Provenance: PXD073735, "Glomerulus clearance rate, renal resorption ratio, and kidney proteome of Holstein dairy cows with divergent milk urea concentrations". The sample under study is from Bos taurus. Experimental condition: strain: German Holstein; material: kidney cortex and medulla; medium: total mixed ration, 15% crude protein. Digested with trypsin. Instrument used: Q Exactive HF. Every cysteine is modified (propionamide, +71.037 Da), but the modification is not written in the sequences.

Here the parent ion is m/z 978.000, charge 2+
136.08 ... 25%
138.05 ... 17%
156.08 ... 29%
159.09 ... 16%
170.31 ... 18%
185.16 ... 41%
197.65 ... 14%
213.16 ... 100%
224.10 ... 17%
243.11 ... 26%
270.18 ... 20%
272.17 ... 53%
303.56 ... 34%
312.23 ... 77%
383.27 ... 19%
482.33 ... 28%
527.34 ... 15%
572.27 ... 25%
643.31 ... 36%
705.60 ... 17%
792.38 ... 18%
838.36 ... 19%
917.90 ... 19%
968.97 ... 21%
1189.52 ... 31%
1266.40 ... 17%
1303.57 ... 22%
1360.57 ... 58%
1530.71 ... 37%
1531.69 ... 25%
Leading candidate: VLVIGLGNSGCDIASELSH
ID confidence: 0.99
Formula: C83H139N23O29S
Theoretical neutral mass: 1953.9830 Da
Backbone bonds with an ion: 11 of 18
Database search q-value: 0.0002
From protein: Flavin-containing monooxygenase 3 (FMO3, Q8HYJ9)
Protein positions: 187-205
Organism: Bos taurus
Labelled peaks:
136.08 ... 25% none
138.05 ... 17% none
156.08 ... 29% y1
159.09 ... 16% none
170.31 ... 18% none
185.16 ... 41% a2
197.65 ... 14% none
213.16 ... 100% b2
224.10 ... 17% none
243.11 ... 26% y2
270.18 ... 20% internal-VIG
272.17 ... 53% none
303.56 ... 34% none
312.23 ... 77% b3
383.27 ... 19% internal-LVIG
482.33 ... 28% b5
527.34 ... 15% none
572.27 ... 25% y5
643.31 ... 36% y6
705.60 ... 17% none
792.38 ... 18% none
838.36 ... 19% none
917.90 ... 19% none
968.97 ... 21% none
1189.52 ... 31% y11
1266.40 ... 17% none
1303.57 ... 22% y12
1360.57 ... 58% y13
1530.71 ... 37% y15
1531.69 ... 25% none